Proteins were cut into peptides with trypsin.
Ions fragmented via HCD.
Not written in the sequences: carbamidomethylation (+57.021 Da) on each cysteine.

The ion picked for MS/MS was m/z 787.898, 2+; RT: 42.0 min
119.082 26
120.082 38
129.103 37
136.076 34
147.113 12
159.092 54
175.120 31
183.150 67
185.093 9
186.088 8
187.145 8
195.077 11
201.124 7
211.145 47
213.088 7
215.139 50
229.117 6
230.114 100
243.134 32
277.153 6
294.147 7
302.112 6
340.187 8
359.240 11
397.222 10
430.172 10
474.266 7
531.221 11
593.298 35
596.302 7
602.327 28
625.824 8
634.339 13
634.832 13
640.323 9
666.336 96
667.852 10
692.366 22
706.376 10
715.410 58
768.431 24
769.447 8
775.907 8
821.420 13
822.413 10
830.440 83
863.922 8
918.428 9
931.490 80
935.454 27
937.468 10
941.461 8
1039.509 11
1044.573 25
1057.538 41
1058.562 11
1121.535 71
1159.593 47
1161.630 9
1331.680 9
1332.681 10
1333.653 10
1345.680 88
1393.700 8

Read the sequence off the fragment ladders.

A neutral mass of 1573.781 Da follows from the precursor at m/z 787.898 with charge 2+.

In the y series, reading runs from the C-terminus and begins at water plus a proton (19.018):
y1 175.120: +156.102 = R
y3 359.240: +184.120 = perhaps A + L/I (order unknown)
y4 474.266: +115.026 = D
y5 602.327: +128.061 = Q
y6 715.410: +113.083 = L/I
y7 830.440: +115.030 = maybe D
y8 931.490: +101.050 = T
y9 1044.573: +113.083 = L/I
y10 1159.593: +115.020 = D
y11 1345.680: +186.087 = W
Delta mass, final y ion to intact peptide (MH+): 229.11 = perhaps Q + T (order unknown)

b series, read from the N-terminus, starting from a proton (1.007):
b2 230.114: +229.107 = perhaps Q + T (order unknown)
b4 531.221: +301.107 = perhaps D + W (order unknown)

The steps fix (229.107 Da)WDLT(115.030 Da)LQD(184.120 Da)R, where a mass stands for residues that they leave open. Each L may be isoleucine.

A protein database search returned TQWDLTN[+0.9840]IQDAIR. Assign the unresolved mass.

229.107 Da is TQ, whose residues add up to 229.106.
115.030 Da is N[+0.9840], whose residues add up to 115.027.
184.120 Da is AI, whose residues add up to 184.121.
The whole peptide comes to 1573.774 Da, against 1573.781 measured.

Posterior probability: 99%
Annotated peaks:
159.092  imm(W)
175.120  y1
213.088  b2-17
230.114  b2
359.240  y3
430.172  QWD internal
474.266  y4
531.221  b4
602.327  y5
715.410  y6
830.440  y7
931.490  y8
1044.573  y9
1159.593  y10
1345.680  y11